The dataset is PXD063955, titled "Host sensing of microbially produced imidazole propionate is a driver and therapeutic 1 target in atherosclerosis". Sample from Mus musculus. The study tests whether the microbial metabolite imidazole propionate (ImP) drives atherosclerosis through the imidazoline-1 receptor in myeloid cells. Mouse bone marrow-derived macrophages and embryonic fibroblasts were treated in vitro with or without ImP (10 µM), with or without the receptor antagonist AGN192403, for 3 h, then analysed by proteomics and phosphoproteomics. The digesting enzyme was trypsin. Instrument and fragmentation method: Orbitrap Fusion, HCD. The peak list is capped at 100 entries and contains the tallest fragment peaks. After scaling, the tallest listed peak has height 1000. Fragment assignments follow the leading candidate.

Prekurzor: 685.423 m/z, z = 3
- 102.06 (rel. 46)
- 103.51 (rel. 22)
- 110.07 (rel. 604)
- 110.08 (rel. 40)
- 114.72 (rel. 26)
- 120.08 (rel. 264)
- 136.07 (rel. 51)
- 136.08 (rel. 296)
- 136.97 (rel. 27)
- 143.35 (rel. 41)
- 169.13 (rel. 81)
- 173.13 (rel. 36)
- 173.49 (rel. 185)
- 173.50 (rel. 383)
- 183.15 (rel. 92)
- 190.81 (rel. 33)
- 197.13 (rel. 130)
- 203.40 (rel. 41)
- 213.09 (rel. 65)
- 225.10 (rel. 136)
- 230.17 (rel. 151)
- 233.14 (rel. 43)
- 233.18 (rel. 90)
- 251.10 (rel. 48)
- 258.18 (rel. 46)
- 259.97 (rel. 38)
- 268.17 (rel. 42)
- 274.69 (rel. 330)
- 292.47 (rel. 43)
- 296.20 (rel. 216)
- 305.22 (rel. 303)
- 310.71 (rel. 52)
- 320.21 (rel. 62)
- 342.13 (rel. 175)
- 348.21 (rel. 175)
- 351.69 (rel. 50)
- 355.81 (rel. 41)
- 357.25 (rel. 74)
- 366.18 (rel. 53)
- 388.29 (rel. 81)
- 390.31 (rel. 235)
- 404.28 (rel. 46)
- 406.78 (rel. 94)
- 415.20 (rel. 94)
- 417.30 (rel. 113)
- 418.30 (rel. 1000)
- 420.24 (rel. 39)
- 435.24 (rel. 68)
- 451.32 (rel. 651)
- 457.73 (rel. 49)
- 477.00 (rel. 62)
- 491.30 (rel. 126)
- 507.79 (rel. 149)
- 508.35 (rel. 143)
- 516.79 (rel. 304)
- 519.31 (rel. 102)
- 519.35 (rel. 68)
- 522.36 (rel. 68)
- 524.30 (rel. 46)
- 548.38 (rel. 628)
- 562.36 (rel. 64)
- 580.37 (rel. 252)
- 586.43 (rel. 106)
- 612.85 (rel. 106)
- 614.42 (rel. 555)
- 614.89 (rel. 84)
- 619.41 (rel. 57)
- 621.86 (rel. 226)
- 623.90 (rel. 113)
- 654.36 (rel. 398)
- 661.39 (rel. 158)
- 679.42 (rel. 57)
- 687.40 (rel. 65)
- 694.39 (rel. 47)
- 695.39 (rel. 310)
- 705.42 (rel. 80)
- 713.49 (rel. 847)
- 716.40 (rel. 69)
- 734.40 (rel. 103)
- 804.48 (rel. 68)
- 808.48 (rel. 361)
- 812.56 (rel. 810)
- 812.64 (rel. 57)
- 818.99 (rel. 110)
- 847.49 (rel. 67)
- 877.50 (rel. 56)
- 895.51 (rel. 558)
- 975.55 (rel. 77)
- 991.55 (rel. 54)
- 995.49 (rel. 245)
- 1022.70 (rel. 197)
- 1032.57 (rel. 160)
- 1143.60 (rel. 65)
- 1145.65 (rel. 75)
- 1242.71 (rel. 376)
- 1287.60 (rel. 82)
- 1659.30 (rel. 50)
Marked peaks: 102.06 is imm. E, 110.07 is imm. H, 169.13 is internal PV-CO, 197.13 is internal PV, 225.10 is internal HS, 296.20 is internal PVV, 305.22 is whole tag, 348.21 is internal PLH, 390.31 is a1, 418.30 is b1, 435.24 is internal PLHS, 451.32 is y1, 507.79 is y6-H2O^2, 516.79 is y6^2, 562.36 is y2-H2O, 580.37 is y2, 586.43 is a3, 612.85 is y8-H2O^2, 614.42 is b3, 614.89 is b9-H2O^2, 621.86 is y8^2, 623.90 is b9^2, 679.42 is prec-H2O^3, 695.39 is y3, 713.49 is b4, 808.48 is y4, 812.56 is b5, 818.99 is y12^2, 877.50 is y5-H2O, 895.51 is y5, 1022.70 is b7, 1032.57 is y6, 1145.65 is y7, 1242.71 is y8
Peptide matches:
1. [+304.2071]-LPVVVPLHSLDEK[+304.2071]: confident
Mods: a TMTpro tag on the N-terminus and a TMTpro tag on K13
Elemental formula: C83[13C]14H162N18[15N]4O25
Explained intensity: 60%
Bond coverage: 11 of 12
Protein: ATP-dependent clpX-like chaperone, mitochondrial (Clpx, Q9JHS4)
Residues: 501-513
Taxon: Mus musculus
Observed mass: 2053.247 Da